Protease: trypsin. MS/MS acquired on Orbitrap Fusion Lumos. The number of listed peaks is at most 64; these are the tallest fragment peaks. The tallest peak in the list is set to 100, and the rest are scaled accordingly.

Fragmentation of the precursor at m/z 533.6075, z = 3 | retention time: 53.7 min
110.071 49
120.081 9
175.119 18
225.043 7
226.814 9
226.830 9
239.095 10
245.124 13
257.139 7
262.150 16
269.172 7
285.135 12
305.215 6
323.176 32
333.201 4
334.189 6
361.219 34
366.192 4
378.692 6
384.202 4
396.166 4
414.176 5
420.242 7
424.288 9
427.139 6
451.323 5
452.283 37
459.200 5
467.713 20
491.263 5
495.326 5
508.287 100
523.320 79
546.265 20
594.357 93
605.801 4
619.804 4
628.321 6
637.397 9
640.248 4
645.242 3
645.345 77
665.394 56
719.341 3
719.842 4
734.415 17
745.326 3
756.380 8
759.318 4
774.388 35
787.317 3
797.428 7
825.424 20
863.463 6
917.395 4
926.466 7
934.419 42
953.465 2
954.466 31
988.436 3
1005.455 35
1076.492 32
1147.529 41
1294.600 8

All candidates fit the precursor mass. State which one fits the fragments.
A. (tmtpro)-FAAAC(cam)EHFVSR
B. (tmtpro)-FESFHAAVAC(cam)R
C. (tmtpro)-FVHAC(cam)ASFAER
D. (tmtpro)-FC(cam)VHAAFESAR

A = (tmtpro)-FAAAC(cam)EHFVSR. Series b and y, matched ions: 20 for A, 3 for B, 3 for C and 3 for D.

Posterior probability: 99%
Matched peaks:
  110.071 imm(H)
  120.081 imm(F)
  175.119 y1
  245.124 y2-17
  257.139 int. HF-28
  262.150 y2
  285.135 int. HF
  305.215 cleaved tag
  323.176 y5^2
  361.219 y3
  378.692 y6-18^2
  384.202 int. HFV
  396.166 int. EHF-18
  414.176 int. EHF
  424.288 a1
  427.139 int. C(cam)EH
  452.283 b1
  459.200 y7-17^2
  467.713 y7^2
  491.263 y4-17
  495.326 a2
  508.287 y4
  523.320 b2
  546.265 b7^2
  594.357 b3
  619.804 b8^2
  628.321 y5-17
  637.397 a4
  645.345 y5
  665.394 b4
  756.380 y6-18
  774.388 y6
  797.428 a5
  825.424 b5
  917.395 y7-17
  926.466 a6
  934.419 y7
  954.466 b6
  988.436 y8-17
  1005.455 y8
  1076.492 y9
  1147.529 y10